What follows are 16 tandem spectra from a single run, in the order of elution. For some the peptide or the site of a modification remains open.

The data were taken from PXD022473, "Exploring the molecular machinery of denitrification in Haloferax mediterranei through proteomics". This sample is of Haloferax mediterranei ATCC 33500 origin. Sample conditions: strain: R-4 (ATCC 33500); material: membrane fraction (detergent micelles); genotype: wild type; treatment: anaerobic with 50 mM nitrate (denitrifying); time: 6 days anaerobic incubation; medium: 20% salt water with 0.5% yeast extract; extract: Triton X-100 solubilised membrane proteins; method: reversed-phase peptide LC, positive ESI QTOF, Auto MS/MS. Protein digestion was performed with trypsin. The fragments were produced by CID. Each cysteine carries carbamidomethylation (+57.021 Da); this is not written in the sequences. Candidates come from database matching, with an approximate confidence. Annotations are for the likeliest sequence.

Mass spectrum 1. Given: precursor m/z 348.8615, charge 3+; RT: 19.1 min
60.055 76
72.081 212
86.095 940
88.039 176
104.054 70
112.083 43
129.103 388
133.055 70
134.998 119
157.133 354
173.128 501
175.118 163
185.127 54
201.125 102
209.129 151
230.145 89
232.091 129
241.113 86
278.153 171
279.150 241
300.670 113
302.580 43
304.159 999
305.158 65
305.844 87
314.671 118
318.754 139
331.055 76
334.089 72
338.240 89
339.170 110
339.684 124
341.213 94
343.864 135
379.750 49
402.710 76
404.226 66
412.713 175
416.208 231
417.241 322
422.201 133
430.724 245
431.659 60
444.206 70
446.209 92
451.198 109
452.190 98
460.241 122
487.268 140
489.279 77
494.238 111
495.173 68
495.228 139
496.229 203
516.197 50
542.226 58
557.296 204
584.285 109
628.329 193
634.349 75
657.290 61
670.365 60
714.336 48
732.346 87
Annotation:
m/z 175.12: y1
m/z 304.16: y2
m/z 417.24: y3
m/z 209.13: y3++
m/z 732.35: y6
m/z 430.72: y7++
m/z 487.27: y8++
m/z 185.13: b2
m/z 557.30: b5
m/z 279.15: b5++
m/z 628.33: b6
m/z 314.67: b6++
m/z 714.34: y6-H2O
m/z 157.13: a2
m/z 444.21: int(KEDA)
m/z 86.10: L/I immonium
m/z 88.04: D immonium
Best hit: AIKEDAIER
Conf.: secure, 99%
Precursor error: +1.5 ppm; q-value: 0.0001; Taxon: Haloferax mediterranei

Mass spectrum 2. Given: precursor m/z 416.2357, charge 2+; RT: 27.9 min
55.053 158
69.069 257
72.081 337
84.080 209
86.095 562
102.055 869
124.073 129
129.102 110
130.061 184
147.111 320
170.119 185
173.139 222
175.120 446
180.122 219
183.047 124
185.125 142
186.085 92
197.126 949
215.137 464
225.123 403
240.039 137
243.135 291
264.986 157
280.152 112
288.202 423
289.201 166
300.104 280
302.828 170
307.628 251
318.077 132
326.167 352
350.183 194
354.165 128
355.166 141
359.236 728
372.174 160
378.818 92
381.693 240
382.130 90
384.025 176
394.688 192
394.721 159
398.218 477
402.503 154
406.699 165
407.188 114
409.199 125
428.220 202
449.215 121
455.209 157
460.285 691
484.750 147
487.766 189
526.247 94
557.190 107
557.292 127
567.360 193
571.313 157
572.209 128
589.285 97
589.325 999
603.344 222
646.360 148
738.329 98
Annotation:
m/z 175.12: y1
m/z 288.20: y2
m/z 359.24: y3
m/z 460.29: y4
m/z 589.33: y5
m/z 243.14: b2
m/z 372.17: b3
m/z 571.31: y5-H2O
m/z 225.12: b2-H2O
m/z 354.17: b3-H2O
m/z 455.21: b4-H2O
m/z 526.25: b5-H2O
m/z 102.06: a1
m/z 215.14: a2
m/z 185.13: int(AI)
m/z 86.10: L/I immonium
Best hit: ELETAIR
Conf.: probable, 90%
Precursor error: +8.5 ppm; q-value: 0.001

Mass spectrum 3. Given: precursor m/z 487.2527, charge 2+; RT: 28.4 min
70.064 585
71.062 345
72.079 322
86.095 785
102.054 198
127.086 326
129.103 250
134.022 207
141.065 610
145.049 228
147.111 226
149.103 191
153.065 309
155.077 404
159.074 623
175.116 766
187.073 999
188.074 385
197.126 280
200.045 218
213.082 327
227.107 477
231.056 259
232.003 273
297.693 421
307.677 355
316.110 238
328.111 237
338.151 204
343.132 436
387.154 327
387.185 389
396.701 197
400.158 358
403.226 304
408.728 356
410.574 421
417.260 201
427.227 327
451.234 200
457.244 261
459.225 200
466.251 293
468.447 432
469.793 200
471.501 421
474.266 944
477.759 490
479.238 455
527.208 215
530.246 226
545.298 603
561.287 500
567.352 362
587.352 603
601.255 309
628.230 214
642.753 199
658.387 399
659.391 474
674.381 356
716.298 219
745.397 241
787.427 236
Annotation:
m/z 175.12: y1
m/z 403.23: y3
m/z 474.27: y4
m/z 587.35: y5
m/z 658.39: y6
m/z 787.43: y7
m/z 187.07: b2
m/z 316.11: b3
m/z 387.15: b4
m/z 457.24: y4-NH3
m/z 159.07: a2
m/z 72.08: V immonium
m/z 86.10: L/I immonium
m/z 102.05: E immonium
Best hit: GEEAIAEVR
Conf.: secure, 99%
Precursor error: +3.3 ppm; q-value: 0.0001

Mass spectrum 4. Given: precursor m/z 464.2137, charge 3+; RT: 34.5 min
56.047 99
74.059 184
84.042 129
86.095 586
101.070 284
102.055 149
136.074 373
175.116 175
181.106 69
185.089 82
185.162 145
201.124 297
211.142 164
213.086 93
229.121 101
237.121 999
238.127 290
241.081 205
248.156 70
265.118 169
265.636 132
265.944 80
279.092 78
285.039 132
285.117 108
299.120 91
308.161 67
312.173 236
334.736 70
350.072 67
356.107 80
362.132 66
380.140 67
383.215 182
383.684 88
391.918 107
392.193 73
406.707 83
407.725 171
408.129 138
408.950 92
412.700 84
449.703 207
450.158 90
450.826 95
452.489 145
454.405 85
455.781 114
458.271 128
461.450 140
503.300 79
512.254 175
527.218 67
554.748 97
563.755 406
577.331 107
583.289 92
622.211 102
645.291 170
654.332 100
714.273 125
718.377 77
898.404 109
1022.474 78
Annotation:
m/z 175.12: y1
m/z 312.17: y2
m/z 383.22: y3
m/z 512.25: y4
m/z 583.29: y5
m/z 654.33: y6
m/z 392.19: y7++
m/z 898.40: y8
m/z 449.70: y8++
m/z 563.76: y10++
m/z 645.29: y11++
m/z 265.12: b2
m/z 380.14: b3
m/z 383.68: y7-NH3++
m/z 554.75: y10-H2O++
m/z 362.13: b3-H2O
m/z 74.06: a1
m/z 237.12: a2
m/z 86.10: L/I immonium
m/z 102.06: E immonium
m/z 136.07: Y immonium
Best hit: TYDLDEAAEAHR
Conf.: secure, 99%
Precursor error: +2.3 ppm; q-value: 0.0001; Taxon: Haloferax mediterranei

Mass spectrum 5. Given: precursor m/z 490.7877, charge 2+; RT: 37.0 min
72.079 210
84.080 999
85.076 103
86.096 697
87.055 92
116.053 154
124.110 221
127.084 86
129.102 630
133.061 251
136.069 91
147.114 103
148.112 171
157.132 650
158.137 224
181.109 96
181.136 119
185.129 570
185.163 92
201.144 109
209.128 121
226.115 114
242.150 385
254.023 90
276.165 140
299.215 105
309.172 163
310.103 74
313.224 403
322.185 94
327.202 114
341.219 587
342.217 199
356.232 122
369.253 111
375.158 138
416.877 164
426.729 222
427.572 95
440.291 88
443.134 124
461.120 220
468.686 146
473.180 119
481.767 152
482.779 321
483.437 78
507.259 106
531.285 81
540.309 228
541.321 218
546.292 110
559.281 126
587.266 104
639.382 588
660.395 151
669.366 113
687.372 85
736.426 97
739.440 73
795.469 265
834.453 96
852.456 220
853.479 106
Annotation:
m/z 147.11: y1
m/z 852.46: y7
m/z 426.73: y7++
m/z 687.37: b6
m/z 834.45: b7
m/z 129.10: y1-H2O
m/z 209.13: b2-NH3
m/z 669.37: b6-H2O
m/z 481.77: precursor-H2O++
m/z 84.08: K-NH3 immonium
m/z 86.10: L/I immonium
m/z 87.06: N immonium
Best hit: KPYNALFK
Conf.: favoured, 75%
Further peaks fit a co-eluting peptide: LAGVVGAAPPK, charge 2, m/z 490.30; its peaks: b2 185.13, b3 242.15, b4 341.22, y6 540.31, b8 639.38, b9 736.43, y9 795.47

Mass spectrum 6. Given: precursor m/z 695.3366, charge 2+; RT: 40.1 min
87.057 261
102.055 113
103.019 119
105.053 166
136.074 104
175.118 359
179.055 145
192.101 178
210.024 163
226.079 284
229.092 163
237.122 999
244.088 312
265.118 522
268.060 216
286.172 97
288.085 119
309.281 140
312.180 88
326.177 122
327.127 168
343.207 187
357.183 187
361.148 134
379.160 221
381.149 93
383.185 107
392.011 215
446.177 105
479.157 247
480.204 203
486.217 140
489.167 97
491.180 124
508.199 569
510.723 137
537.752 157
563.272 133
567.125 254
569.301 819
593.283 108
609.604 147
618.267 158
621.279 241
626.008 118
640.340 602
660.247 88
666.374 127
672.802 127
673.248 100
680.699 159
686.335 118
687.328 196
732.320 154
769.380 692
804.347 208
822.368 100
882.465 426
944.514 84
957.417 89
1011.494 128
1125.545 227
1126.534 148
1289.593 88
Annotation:
m/z 175.12: y1
m/z 343.21: y3
m/z 569.30: y5
m/z 640.34: y6
m/z 769.38: y7
m/z 882.47: y8
m/z 1011.49: y9
m/z 1125.55: y10
m/z 563.27: y10++
m/z 265.12: b2
m/z 379.16: b3
m/z 508.20: b4
m/z 621.28: b5
m/z 326.18: y3-NH3
m/z 361.15: b3-H2O
m/z 491.18: b4-NH3
m/z 732.32: b6-H2O
m/z 804.35: b7-NH3
m/z 237.12: a2
m/z 480.20: a4
m/z 686.34: precursor-H2O++
m/z 486.22: int(NELE)
m/z 102.06: E immonium
m/z 136.07: Y immonium
Best hit: TYNELEAPEPAR
Conf.: secure, 99%
Precursor error: +1.0 ppm; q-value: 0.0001; Taxon: Haloferax mediterranei

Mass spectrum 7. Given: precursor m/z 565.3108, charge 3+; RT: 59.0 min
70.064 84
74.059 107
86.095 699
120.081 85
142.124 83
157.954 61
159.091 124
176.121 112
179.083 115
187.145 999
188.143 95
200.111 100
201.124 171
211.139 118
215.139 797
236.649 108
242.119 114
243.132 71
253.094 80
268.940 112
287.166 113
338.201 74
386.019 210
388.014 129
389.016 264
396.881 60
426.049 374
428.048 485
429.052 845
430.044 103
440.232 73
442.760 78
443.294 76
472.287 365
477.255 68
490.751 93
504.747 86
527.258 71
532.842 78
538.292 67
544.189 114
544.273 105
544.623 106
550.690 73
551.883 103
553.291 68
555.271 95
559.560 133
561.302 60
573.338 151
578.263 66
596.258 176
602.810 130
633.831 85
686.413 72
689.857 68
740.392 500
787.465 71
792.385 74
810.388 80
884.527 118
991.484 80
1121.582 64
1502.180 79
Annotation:
m/z 472.29: y4
m/z 236.65: y4++
m/z 573.34: y5
m/z 287.17: y5++
m/z 686.41: y6
m/z 787.47: y7
m/z 884.53: y8
m/z 442.76: y8++
m/z 689.86: y12++
m/z 740.39: y13++
m/z 215.14: b2
m/z 810.39: b7
m/z 504.75: b9++
m/z 1121.58: b10
m/z 561.30: b10++
m/z 792.39: b7-H2O
m/z 602.81: b11-H2O++
m/z 74.06: a1
m/z 187.15: a2
m/z 201.12: int(IS)
m/z 253.09: int(DH)
m/z 70.06: P immonium
m/z 86.10: L/I immonium
Best hit: TLTIDHEPTITPISR
Conf.: secure, 99%
Precursor error: +3.5 ppm; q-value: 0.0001; Taxon: Haloferax mediterranei

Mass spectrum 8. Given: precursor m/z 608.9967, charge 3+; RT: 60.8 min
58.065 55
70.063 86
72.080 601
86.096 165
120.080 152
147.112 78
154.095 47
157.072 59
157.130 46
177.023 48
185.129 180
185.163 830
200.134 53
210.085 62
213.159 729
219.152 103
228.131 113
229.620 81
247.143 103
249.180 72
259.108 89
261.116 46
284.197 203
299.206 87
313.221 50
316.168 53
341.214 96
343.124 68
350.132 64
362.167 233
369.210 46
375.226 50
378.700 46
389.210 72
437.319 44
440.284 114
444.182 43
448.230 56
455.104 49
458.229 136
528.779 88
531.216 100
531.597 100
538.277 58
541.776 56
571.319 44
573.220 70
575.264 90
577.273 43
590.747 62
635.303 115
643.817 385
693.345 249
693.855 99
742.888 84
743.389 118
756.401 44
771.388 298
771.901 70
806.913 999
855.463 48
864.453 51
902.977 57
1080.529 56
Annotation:
m/z 448.23: y4
m/z 643.82: y12++
m/z 693.35: y13++
m/z 742.89: y14++
m/z 771.39: y15++
m/z 806.91: y16++
m/z 538.28: y16+++
m/z 213.16: b2
m/z 284.20: b3
m/z 341.21: b4
m/z 440.28: b5
m/z 635.30: y12-NH3++
m/z 185.16: a2
m/z 313.22: a4
m/z 185.13: int(LA)
m/z 228.13: int(AGV)
m/z 70.06: P immonium
m/z 72.08: V immonium
m/z 86.10: L/I immonium
m/z 743.39: y14++ iso1
Best hit: VLAGVVPGNRDDAIAAMR
Conf.: probable, 90%
Precursor error: +0.4 ppm; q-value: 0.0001; Taxon: Haloferax mediterranei
Further peaks fit a co-eluting peptide: VFDVNALPDAR, charge 2, m/z 608.82; its peaks: b2 247.14, b3 362.17, y5 571.32, y7 756.40, y8 855.46

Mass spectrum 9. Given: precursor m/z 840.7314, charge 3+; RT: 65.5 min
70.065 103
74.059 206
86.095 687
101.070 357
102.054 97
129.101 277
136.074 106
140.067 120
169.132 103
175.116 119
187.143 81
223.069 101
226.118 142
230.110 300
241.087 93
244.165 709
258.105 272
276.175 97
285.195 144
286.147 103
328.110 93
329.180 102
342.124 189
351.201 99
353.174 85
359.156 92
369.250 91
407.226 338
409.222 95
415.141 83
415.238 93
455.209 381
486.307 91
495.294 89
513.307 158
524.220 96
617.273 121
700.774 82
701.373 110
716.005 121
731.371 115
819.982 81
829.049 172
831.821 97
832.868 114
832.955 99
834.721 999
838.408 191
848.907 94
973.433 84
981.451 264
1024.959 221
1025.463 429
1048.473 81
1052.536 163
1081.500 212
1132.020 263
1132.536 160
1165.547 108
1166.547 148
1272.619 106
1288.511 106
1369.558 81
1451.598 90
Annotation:
m/z 74.06: y1++
m/z 244.17: y2
m/z 407.23: y3
m/z 838.41: y7
m/z 1052.54: y9
m/z 1272.62: y11
m/z 981.45: y17++
m/z 1024.96: y18++
m/z 1081.50: y19++
m/z 1132.02: y20++
m/z 258.11: b2
m/z 359.16: b3
m/z 129.10: y1-H2O
m/z 342.12: b3-NH3
m/z 455.21: b4-NH3
m/z 1288.51: b12-NH3
m/z 1451.60: b13-NH3
m/z 832.87: b15-H2O++
m/z 1048.47: b19-H2O++
m/z 101.07: a1
m/z 230.11: a2
m/z 834.72: precursor-H2O+++
m/z 70.07: P immonium
m/z 86.10: L/I immonium
m/z 102.05: E immonium
m/z 136.07: Y immonium
m/z 1025.46: y18++ iso1
Best hit: QETLSGEEMDKGYTLTCVAYPK
Conf.: probable, 90%
Precursor error: +6.5 ppm; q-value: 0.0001; Taxon: Haloferax mediterranei

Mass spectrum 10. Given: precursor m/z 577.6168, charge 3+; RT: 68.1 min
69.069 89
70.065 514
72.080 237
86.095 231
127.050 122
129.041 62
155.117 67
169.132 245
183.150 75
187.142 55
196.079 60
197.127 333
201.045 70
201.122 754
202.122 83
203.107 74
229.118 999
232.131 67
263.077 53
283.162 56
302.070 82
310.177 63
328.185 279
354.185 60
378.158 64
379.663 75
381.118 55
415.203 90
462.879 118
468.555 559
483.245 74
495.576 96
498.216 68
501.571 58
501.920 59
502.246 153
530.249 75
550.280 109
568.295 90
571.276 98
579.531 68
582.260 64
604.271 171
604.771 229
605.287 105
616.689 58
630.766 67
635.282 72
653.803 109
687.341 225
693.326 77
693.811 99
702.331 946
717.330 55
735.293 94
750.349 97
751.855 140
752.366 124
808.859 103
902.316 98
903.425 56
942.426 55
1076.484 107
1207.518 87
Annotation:
m/z 550.28: y4
m/z 687.34: y5
m/z 1076.48: y9
m/z 1207.52: y10
m/z 604.27: y10++
m/z 653.80: y11++
m/z 702.33: y12++
m/z 468.56: y12+++
m/z 751.86: y13++
m/z 229.12: b2
m/z 328.19: b3
m/z 693.33: y12-H2O++
m/z 693.81: y12-NH3++
m/z 310.18: b3-H2O
m/z 201.12: a2
m/z 169.13: int(VP-CO)
m/z 197.13: int(VP)
m/z 415.20: int(PVMS)
m/z 70.07: P immonium
m/z 72.08: V immonium
m/z 86.10: L/I immonium
m/z 604.77: y10++ iso1
Best hit: DIVPVMSSTNHPFMR
Conf.: secure, 99%
Precursor error: +0.3 ppm; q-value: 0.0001; Taxon: Haloferax mediterranei

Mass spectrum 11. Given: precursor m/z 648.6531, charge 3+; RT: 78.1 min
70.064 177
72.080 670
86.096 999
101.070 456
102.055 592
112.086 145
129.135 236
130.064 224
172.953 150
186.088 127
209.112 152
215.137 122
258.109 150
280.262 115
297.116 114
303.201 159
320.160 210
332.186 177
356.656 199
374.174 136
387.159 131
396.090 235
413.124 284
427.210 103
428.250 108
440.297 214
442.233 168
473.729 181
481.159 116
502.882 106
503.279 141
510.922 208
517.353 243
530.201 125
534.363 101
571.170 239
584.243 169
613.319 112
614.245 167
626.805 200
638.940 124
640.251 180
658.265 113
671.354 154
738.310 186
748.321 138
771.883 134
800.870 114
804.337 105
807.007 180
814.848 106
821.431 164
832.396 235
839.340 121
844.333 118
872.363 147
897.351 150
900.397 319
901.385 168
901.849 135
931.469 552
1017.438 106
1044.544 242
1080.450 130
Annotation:
m/z 303.20: y3
m/z 503.28: y5
m/z 832.40: y8
m/z 931.47: y9
m/z 1044.54: y10
m/z 658.27: b6
m/z 900.40: b8
m/z 640.25: b6-H2O
m/z 215.14: a2
m/z 258.11: int(AEG)
m/z 72.08: V immonium
m/z 86.10: L/I immonium
m/z 101.07: Q immonium
m/z 102.06: E immonium
Best hit: LEQGDDIEIVDDVAEGVK
Conf.: probable, 90%
Precursor error: +0.2 ppm; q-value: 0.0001; Taxon: Haloferax mediterranei

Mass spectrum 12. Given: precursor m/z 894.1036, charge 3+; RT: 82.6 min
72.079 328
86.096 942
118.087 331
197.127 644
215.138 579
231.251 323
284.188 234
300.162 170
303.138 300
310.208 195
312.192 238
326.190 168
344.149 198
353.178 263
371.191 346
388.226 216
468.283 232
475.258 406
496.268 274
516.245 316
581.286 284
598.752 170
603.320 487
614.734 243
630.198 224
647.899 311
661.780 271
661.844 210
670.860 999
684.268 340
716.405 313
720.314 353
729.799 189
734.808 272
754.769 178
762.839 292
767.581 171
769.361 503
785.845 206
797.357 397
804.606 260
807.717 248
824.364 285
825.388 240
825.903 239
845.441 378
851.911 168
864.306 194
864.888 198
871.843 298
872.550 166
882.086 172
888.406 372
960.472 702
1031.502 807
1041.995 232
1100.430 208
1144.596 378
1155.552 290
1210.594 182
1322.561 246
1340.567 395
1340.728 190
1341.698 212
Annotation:
m/z 388.23: y4
m/z 475.26: y5
m/z 603.32: y6
m/z 716.41: y7
m/z 845.44: y8
m/z 960.47: y9
m/z 1031.50: y10
m/z 1144.60: y11
m/z 1340.73: y13
m/z 670.86: y13++
m/z 1155.55: y21++
m/z 371.19: b3
m/z 1340.57: b11
m/z 825.39: b14++
m/z 1210.59: y22-H2O++
m/z 353.18: b3-H2O
m/z 581.29: b5-H2O
m/z 1322.56: b11-H2O
m/z 661.78: b11-H2O++
m/z 851.91: b15-H2O++
m/z 215.14: a2
m/z 197.13: int(PV)
m/z 72.08: V immonium
m/z 86.10: L/I immonium
Best hit: ELQDICSEHDIPVIADEIQSGVGR
Conf.: probable, 90%
Precursor error: +3.0 ppm; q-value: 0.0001; Taxon: Haloferax mediterranei

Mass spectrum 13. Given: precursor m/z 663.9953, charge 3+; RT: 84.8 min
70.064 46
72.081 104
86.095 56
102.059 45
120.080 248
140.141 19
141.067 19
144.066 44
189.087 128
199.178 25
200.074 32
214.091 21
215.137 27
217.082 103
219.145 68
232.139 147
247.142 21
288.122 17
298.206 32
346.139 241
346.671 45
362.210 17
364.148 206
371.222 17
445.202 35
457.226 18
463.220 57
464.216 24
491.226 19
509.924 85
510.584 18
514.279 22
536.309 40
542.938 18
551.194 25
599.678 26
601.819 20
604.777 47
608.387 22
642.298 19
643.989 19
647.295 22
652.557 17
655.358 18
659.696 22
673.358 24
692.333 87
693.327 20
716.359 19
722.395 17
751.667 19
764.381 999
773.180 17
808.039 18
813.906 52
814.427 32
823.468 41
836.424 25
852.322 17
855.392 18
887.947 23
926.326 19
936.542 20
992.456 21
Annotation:
m/z 232.14: y2
m/z 692.33: y6
m/z 346.67: y6++
m/z 855.39: y7
m/z 992.46: y8
m/z 764.38: y13++
m/z 813.91: y14++
m/z 217.08: b2
m/z 364.15: b3
m/z 463.22: b4
m/z 346.14: b3-H2O
m/z 445.20: b4-H2O
m/z 189.09: a2
m/z 247.14: int(FV)
m/z 536.31: int(PPELV)
m/z 70.06: P immonium
m/z 72.08: V immonium
m/z 86.10: L/I immonium
m/z 120.08: F immonium
Best hit: DTFVPPELVHYPTFDGR
Conf.: probable, 90%
Precursor error: +0.4 ppm; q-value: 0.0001; Taxon: Haloferax mediterranei

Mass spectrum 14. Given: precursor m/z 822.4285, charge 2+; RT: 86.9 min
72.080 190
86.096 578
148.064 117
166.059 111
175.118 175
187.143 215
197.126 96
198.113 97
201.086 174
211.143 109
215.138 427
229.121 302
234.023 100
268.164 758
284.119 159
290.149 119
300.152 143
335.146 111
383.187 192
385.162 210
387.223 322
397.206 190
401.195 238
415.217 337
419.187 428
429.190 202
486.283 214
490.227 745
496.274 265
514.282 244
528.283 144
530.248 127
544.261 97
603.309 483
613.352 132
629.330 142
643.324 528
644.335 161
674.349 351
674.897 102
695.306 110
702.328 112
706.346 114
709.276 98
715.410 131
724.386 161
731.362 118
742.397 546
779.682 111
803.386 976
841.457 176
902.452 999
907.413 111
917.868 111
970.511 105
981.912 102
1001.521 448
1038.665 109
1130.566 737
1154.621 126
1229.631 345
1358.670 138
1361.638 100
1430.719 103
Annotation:
m/z 175.12: y1
m/z 290.15: y2
m/z 419.19: y3
m/z 490.23: y4
m/z 603.31: y5
m/z 674.35: y6
m/z 803.39: y7
m/z 902.45: y8
m/z 1001.52: y9
m/z 1130.57: y10
m/z 1229.63: y11
m/z 1358.67: y12
m/z 215.14: b2
m/z 415.22: b4
m/z 514.28: b5
m/z 643.32: b6
m/z 742.40: b7
m/z 841.46: b8
m/z 970.51: b9
m/z 1154.62: b11
m/z 706.35: y13-H2O++
m/z 197.13: b2-H2O
m/z 268.16: b3-H2O
m/z 397.21: b4-H2O
m/z 496.27: b5-H2O
m/z 724.39: b7-H2O
m/z 187.14: a2
m/z 387.22: a4
m/z 201.09: int(AE)
m/z 300.15: int(AEV)
m/z 72.08: V immonium
m/z 86.10: L/I immonium
Best hit: LTAEVEVVEALAEDR
Conf.: secure, 99%
Precursor error: +0.6 ppm; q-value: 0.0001

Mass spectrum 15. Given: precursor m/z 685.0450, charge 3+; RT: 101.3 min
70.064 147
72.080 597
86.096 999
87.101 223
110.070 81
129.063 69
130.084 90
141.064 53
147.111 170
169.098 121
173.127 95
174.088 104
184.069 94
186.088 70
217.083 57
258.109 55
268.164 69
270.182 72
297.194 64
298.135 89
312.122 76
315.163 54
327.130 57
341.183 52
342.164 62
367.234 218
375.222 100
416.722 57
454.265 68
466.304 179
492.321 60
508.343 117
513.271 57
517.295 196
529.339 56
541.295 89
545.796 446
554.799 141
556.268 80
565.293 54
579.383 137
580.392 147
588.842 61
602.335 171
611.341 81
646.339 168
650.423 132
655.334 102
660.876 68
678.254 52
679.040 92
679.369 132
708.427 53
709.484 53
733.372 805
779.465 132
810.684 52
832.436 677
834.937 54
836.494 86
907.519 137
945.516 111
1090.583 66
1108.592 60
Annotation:
m/z 147.11: y1
m/z 375.22: y3
m/z 517.30: y5
m/z 646.34: y6
m/z 733.37: y7
m/z 832.44: y8
m/z 416.72: y8++
m/z 945.52: y9
m/z 169.10: b2
m/z 268.16: b3
m/z 367.23: b4
m/z 466.30: b5
m/z 579.38: b6
m/z 650.42: b7
m/z 779.47: b8
m/z 836.49: b9
m/z 907.52: b10
m/z 1108.59: b12
m/z 130.08: y1-NH3
m/z 315.16: y6-NH3++
m/z 565.29: y11-NH3++
m/z 834.94: y17-H2O++
m/z 1090.58: b12-H2O
m/z 679.04: precursor-H2O+++
m/z 679.37: precursor-NH3+++
m/z 186.09: int(AN)
m/z 258.11: int(AEG)
m/z 70.06: P immonium
m/z 72.08: V immonium
m/z 86.10: L/I immonium
Best hit: APVVVLAEGANSLVSEAADLK
Conf.: secure, 98%
Precursor error: +1.4 ppm; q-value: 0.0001; Taxon: Haloferax mediterranei

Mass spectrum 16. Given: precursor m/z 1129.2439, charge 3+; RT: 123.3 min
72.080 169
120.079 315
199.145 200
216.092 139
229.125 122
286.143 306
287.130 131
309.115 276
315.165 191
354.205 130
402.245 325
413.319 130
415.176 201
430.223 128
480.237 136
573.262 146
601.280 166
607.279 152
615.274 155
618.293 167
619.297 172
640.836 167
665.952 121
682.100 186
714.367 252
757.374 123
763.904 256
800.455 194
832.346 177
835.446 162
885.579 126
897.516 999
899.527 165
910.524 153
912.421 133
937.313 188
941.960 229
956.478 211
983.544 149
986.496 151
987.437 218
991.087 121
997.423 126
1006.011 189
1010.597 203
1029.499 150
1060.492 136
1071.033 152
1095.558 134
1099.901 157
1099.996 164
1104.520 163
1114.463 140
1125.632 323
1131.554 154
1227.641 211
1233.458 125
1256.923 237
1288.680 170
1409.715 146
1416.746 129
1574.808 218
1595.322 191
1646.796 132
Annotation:
m/z 402.25: y4
m/z 800.46: y8
m/z 897.52: y9
m/z 1010.60: y10
m/z 1125.63: y11
m/z 1288.68: y12
m/z 1416.75: y13
m/z 1574.81: y15
m/z 199.15: b2
m/z 430.22: b5
m/z 618.29: b7
m/z 956.48: b10
m/z 1227.64: b13
m/z 286.14: y6-NH3++
m/z 1071.03: y21-H2O++
m/z 1409.72: b15-H2O
m/z 72.08: V immonium
Best hit: VVSGSGMPQITAVAEVADVASQYDIPVIADGGIR
Conf.: probable, 90%
Precursor error: -4.0 ppm; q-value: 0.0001; Taxon: Haloferax mediterranei